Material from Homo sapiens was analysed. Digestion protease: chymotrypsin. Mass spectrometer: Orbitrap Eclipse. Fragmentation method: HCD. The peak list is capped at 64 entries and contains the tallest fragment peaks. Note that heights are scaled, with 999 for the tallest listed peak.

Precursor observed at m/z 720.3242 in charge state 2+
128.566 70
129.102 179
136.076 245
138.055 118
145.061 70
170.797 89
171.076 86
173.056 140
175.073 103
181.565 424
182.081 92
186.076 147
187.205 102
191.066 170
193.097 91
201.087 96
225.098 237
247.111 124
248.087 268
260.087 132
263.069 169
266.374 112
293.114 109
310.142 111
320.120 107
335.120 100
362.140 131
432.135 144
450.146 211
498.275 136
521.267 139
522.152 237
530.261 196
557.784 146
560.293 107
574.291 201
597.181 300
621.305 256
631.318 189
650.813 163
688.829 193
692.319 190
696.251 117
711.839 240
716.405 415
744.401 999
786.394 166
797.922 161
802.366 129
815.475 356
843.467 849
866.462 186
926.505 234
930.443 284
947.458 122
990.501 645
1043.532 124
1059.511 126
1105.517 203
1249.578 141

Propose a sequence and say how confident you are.
ASGRTTGIVM[Oxidation]DSGDG
Probability correct: 0.99
Other contenders: n/a

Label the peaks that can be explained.
- 173.056: y2-H2O
- 191.066: y2
- 248.087: y3
- 260.087: DSG internal
- 335.120: y4
- 362.140: VM[Oxidation]D internal
- 432.135: y5-H2O
- 450.146: y5
- 574.291: b6
- 597.181: y6
- 631.318: b7
- 696.251: y7
- 716.405: a8
- 744.401: b8
- 815.475: a9
- 843.467: b9
- 926.505: b10-CH4SO
- 990.501: b10
- 1249.578: b13

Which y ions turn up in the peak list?
y2, y3, y4, y5, y6 and y7.

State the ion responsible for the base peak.
m/z 744.401 corresponds to b8, i.e. the first 8 residues (ASGRTTGI), charge 1+.

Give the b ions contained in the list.
b6, b7, b8, b9, b10 and b13.

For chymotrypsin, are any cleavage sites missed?
None present.